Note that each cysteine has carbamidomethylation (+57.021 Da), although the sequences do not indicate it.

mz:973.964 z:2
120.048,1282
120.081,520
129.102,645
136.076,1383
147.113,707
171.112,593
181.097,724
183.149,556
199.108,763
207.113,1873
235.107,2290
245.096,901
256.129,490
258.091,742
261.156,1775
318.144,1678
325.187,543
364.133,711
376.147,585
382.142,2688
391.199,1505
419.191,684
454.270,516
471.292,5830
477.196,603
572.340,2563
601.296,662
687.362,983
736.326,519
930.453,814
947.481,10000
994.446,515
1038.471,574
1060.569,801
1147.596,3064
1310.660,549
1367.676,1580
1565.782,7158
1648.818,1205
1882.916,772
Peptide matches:
#1 SFM[Oxidation]PTGYSLPYDTPLNK, confident, 99%
Chemical formula: C89H131N19O28S
Monoisotopic mass: 1945.9132 Da
Intensity explained: 89%
Protein's organism: Danio rerio
Precursor neutral mass: 1945.913 Da
Order not fixed by the main ion series: P4-T5, P10-Y11, P14-L15
Annotation:
y1	147.11
y2	261.16
y4	471.29
y5	572.34
y6	687.36
y8	947.48
y9	1060.57
y10	1147.60
y11	1310.66
y12	1367.68
y14	1565.78
y16(2+)	930.45
b2	235.11
b3	382.14
y1-H2O	129.10
y4-NH3	454.27
y15-CH4SO	1648.82
b3-CH4SO	318.14
b3-H2O	364.13
b7-CH4SO	736.33
a2	207.11
PT-CO internal	171.11
PT-H2O internal	181.10
PT internal	199.11
M[Oxidation]P internal	245.10
PTG internal	256.13
PLN internal	325.19
PYD internal	376.15
PTGY internal	419.19
PYDT internal	477.20
Imm-F	120.08
Imm-Y	136.08

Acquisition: The sample was taken from Danio rerio. The sample: material: larval heads. Protease used: trypsin. Source instrument: Q Exactive. Note that fragments of known charge are reported as if singly charged.